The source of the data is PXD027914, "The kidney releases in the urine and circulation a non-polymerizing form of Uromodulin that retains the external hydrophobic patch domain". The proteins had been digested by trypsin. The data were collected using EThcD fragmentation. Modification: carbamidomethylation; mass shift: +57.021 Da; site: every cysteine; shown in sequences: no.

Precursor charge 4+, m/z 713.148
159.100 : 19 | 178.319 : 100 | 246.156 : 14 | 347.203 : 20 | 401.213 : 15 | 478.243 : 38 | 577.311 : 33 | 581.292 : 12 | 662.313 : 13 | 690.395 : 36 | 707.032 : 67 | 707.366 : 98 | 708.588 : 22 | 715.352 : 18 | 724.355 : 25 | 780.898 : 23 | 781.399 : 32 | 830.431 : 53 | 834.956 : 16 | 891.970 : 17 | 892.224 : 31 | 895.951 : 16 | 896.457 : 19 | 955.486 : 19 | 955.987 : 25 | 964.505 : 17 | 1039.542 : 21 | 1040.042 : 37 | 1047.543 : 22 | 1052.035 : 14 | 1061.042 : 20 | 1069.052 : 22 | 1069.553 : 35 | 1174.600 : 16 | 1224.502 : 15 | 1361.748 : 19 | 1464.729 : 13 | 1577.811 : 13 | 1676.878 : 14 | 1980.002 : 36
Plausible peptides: {"TQLDVIIDPLGKPIPFGEIVGDADAKK": "60%"}
Measured neutral mass: 2848.563 Da
Assigned peaks:
159.100 : 19 <n/a> | 178.319 : 100 <n/a> | 246.156 : 14 <n/a> | 347.203 : 20 <n/a> | 401.213 : 15 <n/a> | 478.243 : 38 <n/a> | 577.311 : 33 <n/a> | 581.292 : 12 <n/a> | 662.313 : 13 <n/a> | 690.395 : 36 <n/a> | 707.032 : 67 <n/a> | 707.366 : 98 <n/a> | 708.588 : 22 <n/a> | 715.352 : 18 <n/a> | 724.355 : 25 <n/a> | 780.898 : 23 <n/a> | 781.399 : 32 <n/a> | 830.431 : 53 <n/a> | 834.956 : 16 <z16++> | 891.970 : 17 <n/a> | 892.224 : 31 <n/a> | 895.951 : 16 <n/a> | 896.457 : 19 <n/a> | 955.486 : 19 <n/a> | 955.987 : 25 <n/a> | 964.505 : 17 <n/a> | 1039.542 : 21 <n/a> | 1040.042 : 37 <n/a> | 1047.543 : 22 <n/a> | 1052.035 : 14 <n/a> | 1061.042 : 20 <n/a> | 1069.052 : 22 <n/a> | 1069.553 : 35 <n/a> | 1174.600 : 16 <n/a> | 1224.502 : 15 <n/a> | 1361.748 : 19 <n/a> | 1464.729 : 13 <n/a> | 1577.811 : 13 <n/a> | 1676.878 : 14 <n/a> | 1980.002 : 36 <n/a>
Likely also present: NLYDGVALTDVNTALVMTAR/3 at m/z 713.04, with y2+ 246.16 | y3+ 347.20 | y4+ 478.24 | y5+ 577.31 | b6+ 662.31 | y6+ 690.40